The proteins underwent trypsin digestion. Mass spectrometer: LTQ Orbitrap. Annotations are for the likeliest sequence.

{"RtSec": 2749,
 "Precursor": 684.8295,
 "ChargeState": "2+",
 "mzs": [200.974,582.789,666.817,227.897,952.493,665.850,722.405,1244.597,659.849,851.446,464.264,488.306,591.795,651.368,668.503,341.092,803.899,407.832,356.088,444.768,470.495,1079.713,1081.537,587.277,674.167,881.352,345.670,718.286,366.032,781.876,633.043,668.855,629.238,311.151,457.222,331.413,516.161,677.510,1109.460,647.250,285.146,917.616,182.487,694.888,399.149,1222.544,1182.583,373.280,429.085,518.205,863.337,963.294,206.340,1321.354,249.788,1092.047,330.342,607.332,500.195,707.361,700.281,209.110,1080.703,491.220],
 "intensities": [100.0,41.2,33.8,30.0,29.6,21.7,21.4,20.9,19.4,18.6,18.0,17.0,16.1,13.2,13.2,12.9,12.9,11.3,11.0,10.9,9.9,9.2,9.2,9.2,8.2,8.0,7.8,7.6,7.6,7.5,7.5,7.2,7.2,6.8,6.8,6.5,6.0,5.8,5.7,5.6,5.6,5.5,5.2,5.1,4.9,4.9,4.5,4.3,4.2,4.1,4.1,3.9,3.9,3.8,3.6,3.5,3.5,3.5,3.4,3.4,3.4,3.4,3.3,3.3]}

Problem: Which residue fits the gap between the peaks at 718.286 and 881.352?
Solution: The residue matching the gap of 163.066 is tyrosine (Y), residue mass 163.063.

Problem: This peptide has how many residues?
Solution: Residues: 12.

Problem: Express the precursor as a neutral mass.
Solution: It is 1367.644 Da, since (m/z − 1.00728) × 2 gives that value.

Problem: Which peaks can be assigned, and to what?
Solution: y3+ 373.280 | y4+ 488.306 | y5+ 651.368 | y6+ 722.405 | y7+ 851.446 | y8+ 952.493 | y9+ 1081.537 | y10+ 1182.583 | y10++ 591.795 | b5+ 518.205 | b6+ 647.250 | b7+ 718.286 | b8+ 881.352 | b10+ 1109.460 | b11+ 1222.544 | y10-H2O++ 582.789 | b4-H2O+ 399.149 | b5-H2O+ 500.195 | b6-H2O+ 629.238 | b7-H2O+ 700.281 | b8-H2O+ 863.337

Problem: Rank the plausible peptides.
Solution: DATETEAYDILK
Est. probability: 99%
Alternative assignments: -

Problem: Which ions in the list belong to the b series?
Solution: b5, b6, b7, b8, b10 and b11.

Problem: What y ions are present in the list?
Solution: y3, y4, y5, y6, y7, y8, y9 and y10.